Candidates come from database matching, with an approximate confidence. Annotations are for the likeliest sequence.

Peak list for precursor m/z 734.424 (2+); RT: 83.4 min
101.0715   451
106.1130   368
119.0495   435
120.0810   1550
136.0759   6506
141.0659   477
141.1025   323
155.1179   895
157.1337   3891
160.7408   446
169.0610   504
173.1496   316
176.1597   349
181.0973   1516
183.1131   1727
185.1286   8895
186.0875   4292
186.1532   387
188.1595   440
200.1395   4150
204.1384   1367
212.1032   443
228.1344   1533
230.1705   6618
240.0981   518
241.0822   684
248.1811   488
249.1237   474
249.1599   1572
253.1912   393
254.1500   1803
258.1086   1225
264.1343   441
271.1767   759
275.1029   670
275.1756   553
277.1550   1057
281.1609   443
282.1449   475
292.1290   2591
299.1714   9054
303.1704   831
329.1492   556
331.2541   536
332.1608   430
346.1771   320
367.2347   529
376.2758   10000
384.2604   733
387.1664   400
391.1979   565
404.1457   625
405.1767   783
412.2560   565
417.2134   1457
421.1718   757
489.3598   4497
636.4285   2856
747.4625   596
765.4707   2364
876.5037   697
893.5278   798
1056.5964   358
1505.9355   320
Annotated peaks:
y1 +K[+229.1629] 376.2758
y2 +I 489.3598
y3 +F 636.4285
y4 +E 765.4707
y5 +Q 893.5278
y6 +Y 1056.5964
b2 +LA 185.1286
b3 +N 299.1714
b4 +L 412.2560
y4-H2O 747.4625
y5-NH3 876.5037
b3-H2O 281.1609
b3-NH3 282.1449
a2 157.1337
a3 271.1767
a4 384.2604
int(AN) 186.0875
int(NL-CO) 200.1395
int(NL) 228.1344
int(QE-H2O) 240.0981
int(LY-CO) 249.1599
int(QE) 258.1086
int(YQ-CO) 264.1343
int(LY) 277.1550
int(YQ) 292.1290
int(QEF-H2O) 387.1664
int(NLY) 391.1979
int(QEF) 405.1767
int(YQE) 421.1718
imm. Q 101.0715
imm. F 120.0810
imm. Y 136.0759
whole tag 230.1705
Putative peptide: LANLYQEFIK[+229.1629] (firm, 99%)
Calculated monoisotopic mass: 1466.8336 Da
Share of listed intensity explained: 80%
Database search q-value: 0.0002
Protein match: Enolase (Eno, P15007)
Protein positions: 344-353
Protein's organism: Drosophila melanogaster

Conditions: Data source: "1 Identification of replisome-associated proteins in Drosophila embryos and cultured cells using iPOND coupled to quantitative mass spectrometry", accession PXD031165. In terms of species, the sample is from Drosophila melanogaster. Sample details: material: whole embryos; time: 3-5 h after egg laying (post-MZT); extract: iPOND streptavidin pull-down of EdU-labelled nascent chromatin; multiplexed conditions: EdU pulse and thymidine chase replicates. Proteins were digested with trypsin. Acquired with HCD fragmentation.